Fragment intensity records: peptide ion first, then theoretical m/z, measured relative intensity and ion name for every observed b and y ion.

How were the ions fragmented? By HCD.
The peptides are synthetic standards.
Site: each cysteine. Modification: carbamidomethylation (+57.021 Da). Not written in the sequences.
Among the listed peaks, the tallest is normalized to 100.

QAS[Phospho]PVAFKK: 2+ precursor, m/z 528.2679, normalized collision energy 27
-----
(147.11,55) y1
(200.10,15) b2
(275.21,33) y2
(345.22,27) y6(2+)
(367.10,17) b3
(422.28,36) y3
(428.72,7) y7(2+)
(455.22,5) b8(2+)
(493.31,73) y4
(563.22,6) b5
(592.38,8) y5
(689.43,100) y6
(856.43,23) y7
(927.47,11) y8
-----

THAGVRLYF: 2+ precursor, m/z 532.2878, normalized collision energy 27
-----
(166.09,7) y1
(239.11,62) b2
(310.15,17) b3
(329.15,2) y2
(368.22,2) b7(2+)
(449.75,13) b8(2+)
(466.24,1) b5
(481.76,38) y8(2+)
(598.33,3) y4
(697.40,3) y5
(735.43,2) b7
(754.42,31) y6
(825.46,100) y7
(898.49,4) b8
-----

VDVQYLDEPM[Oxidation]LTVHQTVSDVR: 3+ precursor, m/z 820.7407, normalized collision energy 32
-----
(175.12,26) y1
(215.10,50) b2
(274.19,59) y2
(314.17,24) b3
(389.21,6) y3
(442.23,12) b4
(471.24,15) y8(2+)
(476.25,21) y4
(571.30,6) y10(2+)
(575.31,9) y5
(605.29,12) b5
(627.84,9) y11(2+)
(676.36,26) y6
(701.36,6) y12(2+)
(749.89,100) y13(2+)
(804.42,32) y7
(814.41,21) y14(2+)
(833.40,3) b7
(871.92,26) y15(2+)
(928.46,29) y16(2+)
(941.48,71) y8
(1010.00,26) y17(2+)
(1040.55,24) y9
(1074.03,6) y18(2+)
(1141.60,38) y10
(1254.68,15) y11
(1498.77,9) y13
-----

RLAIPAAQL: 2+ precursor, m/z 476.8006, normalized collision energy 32
-----
(132.10,11) y1
(260.16,7) y2
(276.19,17) b5(2+)
(311.71,6) b6(2+)
(331.20,2) y3
(341.23,6) b3
(347.22,4) b7(2+)
(454.31,67) b4
(499.29,5) y5
(551.37,1) b5
(622.40,100) b6
(693.44,66) b7
(821.50,17) b8
-----

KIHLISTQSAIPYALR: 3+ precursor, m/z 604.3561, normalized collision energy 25
-----
(310.18,29) y5(2+)
(359.24,2) y3
(366.72,4) y6(2+)
(379.25,2) b3
(461.28,7) b8(2+)
(492.33,2) b4
(504.80,11) b9(2+)
(509.79,1) y9(2+)
(522.30,6) y4
(540.31,43) b10(2+)
(596.86,30) b11(2+)
(603.83,3) y11(2+)
(605.41,5) b5
(619.36,100) y5
(692.45,1) b6
(732.44,10) y6
(793.49,1) b7
(803.48,5) y7
(890.51,8) y8
(921.55,2) b8
(1008.58,1) b9
(1079.62,10) b10
(1192.70,6) b11
-----